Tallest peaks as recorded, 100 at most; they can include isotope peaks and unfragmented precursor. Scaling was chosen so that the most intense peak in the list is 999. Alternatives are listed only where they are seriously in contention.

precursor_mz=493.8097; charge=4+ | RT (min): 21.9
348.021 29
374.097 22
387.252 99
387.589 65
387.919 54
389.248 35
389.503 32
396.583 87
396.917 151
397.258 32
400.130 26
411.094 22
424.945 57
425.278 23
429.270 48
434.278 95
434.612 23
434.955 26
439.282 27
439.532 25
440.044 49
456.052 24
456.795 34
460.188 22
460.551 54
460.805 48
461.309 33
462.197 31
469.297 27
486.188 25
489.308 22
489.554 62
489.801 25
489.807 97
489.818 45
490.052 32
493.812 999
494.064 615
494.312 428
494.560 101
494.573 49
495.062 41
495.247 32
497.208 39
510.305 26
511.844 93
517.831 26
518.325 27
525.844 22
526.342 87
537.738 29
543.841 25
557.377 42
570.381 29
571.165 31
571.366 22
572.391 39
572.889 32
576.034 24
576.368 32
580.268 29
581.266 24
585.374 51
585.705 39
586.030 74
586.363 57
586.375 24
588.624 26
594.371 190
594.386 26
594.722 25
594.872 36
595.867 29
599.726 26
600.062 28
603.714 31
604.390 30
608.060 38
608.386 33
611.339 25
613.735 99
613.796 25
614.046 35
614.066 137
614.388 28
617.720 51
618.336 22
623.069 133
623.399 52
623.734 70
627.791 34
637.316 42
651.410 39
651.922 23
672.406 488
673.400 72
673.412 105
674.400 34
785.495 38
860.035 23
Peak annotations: {"672.406": "y6+", "785.495": "y7+ +I", "518.325": "y9++ +IH", "469.297": "b7++", "525.844": "b8++ +I", "594.371": "b9++ +H", "396.583": "b9+++", "434.278": "b10+++ +I", "585.374": "b14+++", "623.069": "b15+++ +I", "608.386": "b4-NH3+", "489.308": "precursor-H2O++++", "489.554": "precursor-NH3++++", "493.812": "precursor++++", "434.612": "b10+++ 13C", "489.801": "precursor-NH3++++ 13C", "489.807": "precursor-NH3++++ 13C", "490.052": "precursor-NH3++++ 13C2", "494.064": "precursor++++ 13C", "494.312": "precursor++++ 13C2", "494.560": "precursor++++ 13C3", "585.705": "b14+++ 13C", "594.872": "b9++ 13C", "623.399": "b15+++ 13C", "623.734": "b15+++ 13C2", "673.412": "y6+ 13C"}
Best match: RRRRLAQIHIPRLSIS (fairly confident, 90%)
Molecular formula: C85H154N34O20
Monoisotopic mass: 1971.2079 Da
Mass error: +0.9 ppm
Bond coverage: 6 of 15
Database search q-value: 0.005
From protein: Alpha-1-antitrypsin 1-5 (Serpina1e, Q00898)
Taxon: Mus musculus
Neutral mass: 1971.210 Da

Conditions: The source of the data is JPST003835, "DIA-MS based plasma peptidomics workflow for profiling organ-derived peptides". Sample origin: Mus musculus. Conditions of this sample: material: liver; extract: endogenous peptide extract. Data were acquired on peptides that had not been treated with a protease. Analysis was carried out on timsTOF HT.